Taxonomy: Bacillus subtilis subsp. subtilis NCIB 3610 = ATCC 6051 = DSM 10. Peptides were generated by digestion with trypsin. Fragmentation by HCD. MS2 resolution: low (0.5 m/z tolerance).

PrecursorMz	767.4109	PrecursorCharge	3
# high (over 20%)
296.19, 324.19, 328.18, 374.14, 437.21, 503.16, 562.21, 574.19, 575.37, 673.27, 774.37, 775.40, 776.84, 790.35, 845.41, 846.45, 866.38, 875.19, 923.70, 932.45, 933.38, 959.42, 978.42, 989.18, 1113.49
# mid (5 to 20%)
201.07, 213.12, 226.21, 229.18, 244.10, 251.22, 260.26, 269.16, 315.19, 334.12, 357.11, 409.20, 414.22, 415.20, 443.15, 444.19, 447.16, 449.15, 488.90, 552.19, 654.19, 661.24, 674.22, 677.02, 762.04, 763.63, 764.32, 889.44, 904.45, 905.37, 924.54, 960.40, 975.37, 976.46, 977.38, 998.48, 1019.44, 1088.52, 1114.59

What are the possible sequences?
(-17.03)-QLVLDPVHIDVENATVAENIK
Chance of being right: 0.99

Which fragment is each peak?
574.19 (y5) | 774.37 (y7) | 324.19 (b3) | 673.27 (y6) | 875.19 (y16++) | 776.84 (y14++) | 296.19 (a3) | 989.18 (y18++) | 503.16 (y4) | 845.41 (y8) | 374.14 (y3) | 1113.49 (b10) | 959.42 (y9) | 932.45 (y17++) | 437.21 (b4) | 575.37 (y5 iso1) | 775.40 (y7 iso1) | 409.20 (a4) | 1114.59 (b10 iso1) | 552.19 (b5) | 674.22 (y6 iso1) | 764.32 (b14++) | 443.15 (b8++) | 260.26 (y2) | 1088.52 (y10) | 357.11 (y3-NH3) | 960.40 (y9 iso1) | 998.48 (b9)

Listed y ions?
y2, y3, y4, y5, y6, y7, y8, y9, y10, y14, y16, y17 and y18.

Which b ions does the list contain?
b3, b4, b5, b8, b9, b10 and b14.

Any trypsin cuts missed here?
Zero missed sites.

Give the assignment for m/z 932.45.
For m/z 932.45, the assignment is y17++: the last 17 residues (DPVHIDVENATVAENIK), charge 2+.